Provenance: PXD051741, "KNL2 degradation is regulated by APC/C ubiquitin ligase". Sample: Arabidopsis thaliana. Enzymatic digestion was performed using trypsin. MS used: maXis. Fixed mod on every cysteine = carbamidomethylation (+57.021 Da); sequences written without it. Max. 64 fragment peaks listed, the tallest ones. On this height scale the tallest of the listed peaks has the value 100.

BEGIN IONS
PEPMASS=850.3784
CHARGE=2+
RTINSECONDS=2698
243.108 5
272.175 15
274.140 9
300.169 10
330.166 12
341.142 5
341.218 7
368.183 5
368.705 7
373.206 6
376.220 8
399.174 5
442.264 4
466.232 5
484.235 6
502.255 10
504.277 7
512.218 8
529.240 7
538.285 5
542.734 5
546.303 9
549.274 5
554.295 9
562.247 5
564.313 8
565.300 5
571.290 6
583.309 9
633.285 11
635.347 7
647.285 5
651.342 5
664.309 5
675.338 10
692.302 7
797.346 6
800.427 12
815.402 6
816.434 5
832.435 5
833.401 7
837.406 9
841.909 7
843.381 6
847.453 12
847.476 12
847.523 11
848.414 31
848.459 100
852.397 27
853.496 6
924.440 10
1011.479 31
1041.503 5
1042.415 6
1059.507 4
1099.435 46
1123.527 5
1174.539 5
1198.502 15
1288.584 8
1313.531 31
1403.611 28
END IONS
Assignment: TATIDVGDMYAEEER
ID confidence: 0.99
Other possibilities: none found
Precursor mass error: +0.9 ppm
Share of listed intensity explained: 22%
Bonds covered: 7 of 14
Neutral mass: 1698.742 Da
Peak identities:
274.14	b(3)
330.17	internal TID
484.24	b(5)-18
502.26	b(5)
562.25	y(4)
583.31	b(6)-18
633.29	y(5)
1042.42	y(8)
1099.44	y(9)
1198.50	y(10)
1313.53	y(11)